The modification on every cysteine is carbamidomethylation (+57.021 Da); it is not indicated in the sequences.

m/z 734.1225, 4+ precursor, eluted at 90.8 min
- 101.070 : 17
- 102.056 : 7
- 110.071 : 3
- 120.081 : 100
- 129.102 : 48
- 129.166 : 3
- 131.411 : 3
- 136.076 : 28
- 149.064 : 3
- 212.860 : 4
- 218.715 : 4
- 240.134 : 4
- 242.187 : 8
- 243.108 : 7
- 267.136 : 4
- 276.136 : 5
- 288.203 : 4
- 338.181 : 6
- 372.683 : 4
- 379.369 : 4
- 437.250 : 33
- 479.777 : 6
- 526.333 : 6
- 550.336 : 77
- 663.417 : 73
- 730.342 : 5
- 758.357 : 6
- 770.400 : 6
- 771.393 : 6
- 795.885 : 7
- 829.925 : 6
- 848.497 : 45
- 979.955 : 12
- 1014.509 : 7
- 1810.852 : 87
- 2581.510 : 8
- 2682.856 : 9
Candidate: IKQNCDQFEKLGEYGFQNALIVRY
Estimated probability: 90%
PTMs: only the fixed ones
Mass error: +2.3 ppm
Cleavages seen: 8 of 23
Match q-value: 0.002
Neutral mass: 2932.461 Da
Residues the ladder does not order: I1-K2, Q3-E13, Y14-G15, F16-Q17, N18-A19, R23-Y24
Annotated peaks:
101.070,immonium Q
102.056,immonium E
120.081,immonium F
136.076,immonium Y
242.187,b2
243.108,int QN
276.136,int QF
338.181,y2
437.250,y3
550.336,y4
663.417,y5
795.885,b13²⁺
848.497,y7
1810.852,b15

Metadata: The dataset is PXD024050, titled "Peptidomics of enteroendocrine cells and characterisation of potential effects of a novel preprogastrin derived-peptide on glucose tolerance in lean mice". The sample was taken from Mus musculus. The samples were not digested with a protease. Data were collected on Q Exactive.